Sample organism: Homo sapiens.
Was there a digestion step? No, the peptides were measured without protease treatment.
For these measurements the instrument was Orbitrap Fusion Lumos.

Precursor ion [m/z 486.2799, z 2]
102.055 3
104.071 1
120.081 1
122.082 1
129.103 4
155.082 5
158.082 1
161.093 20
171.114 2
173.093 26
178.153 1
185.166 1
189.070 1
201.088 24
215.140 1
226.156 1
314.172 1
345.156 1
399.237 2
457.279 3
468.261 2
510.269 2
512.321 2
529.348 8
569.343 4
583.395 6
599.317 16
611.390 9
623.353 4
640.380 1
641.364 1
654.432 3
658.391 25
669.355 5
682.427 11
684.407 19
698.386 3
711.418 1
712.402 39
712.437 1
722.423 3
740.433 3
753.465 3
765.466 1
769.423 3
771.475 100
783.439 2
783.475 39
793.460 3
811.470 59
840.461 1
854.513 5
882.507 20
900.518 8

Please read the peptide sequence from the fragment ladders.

The neutral mass is 970.545 Da for the 2+ precursor at m/z 486.2799.

y fragments, read from the C-terminus, starting with one water and one proton (19.018):
y? 529.348: +510.330 = a gap (residues unknown)
y? 658.391: +129.043 = E
y? 771.475: +113.084 = L/I
y? 900.518: +129.043 = E
End of the y ladder to MH+: 71.03 = A

b ladder (N-terminus first), start = proton (1.007):
b2 201.088: +200.081 = a gap, perhaps A + E, or C + P
b3 314.172: +113.084 = L/I
b5 599.317: +285.145 = a gap, perhaps E + R, or V + W
b6 712.402: +113.085 = L/I
b7 840.461: +128.059 = Q
MH+ minus water minus the last b ion: 113.08 = L/I

b 599.317 plus y 529.348 differs from the neutral mass plus two protons by 156.11 = R

The peptide AELERIQI is the match, with a theoretical mass of 970.545 Da. These steps cannot tell L from I.

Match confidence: confident
Marked peaks: 102.055 (immonium E), 173.093 (a2), 201.088 (b2), 314.172 (b3), 399.237 (int. LER), 512.321 (y4-NH3), 529.348 (y4), 599.317 (b5), 640.380 (y5-H2O), 641.364 (y5-NH3), 658.391 (y5), 684.407 (a6), 712.402 (b6), 753.465 (y6-H2O), 771.475 (y6), 840.461 (b7), 882.507 (y7-H2O), 900.518 (y7)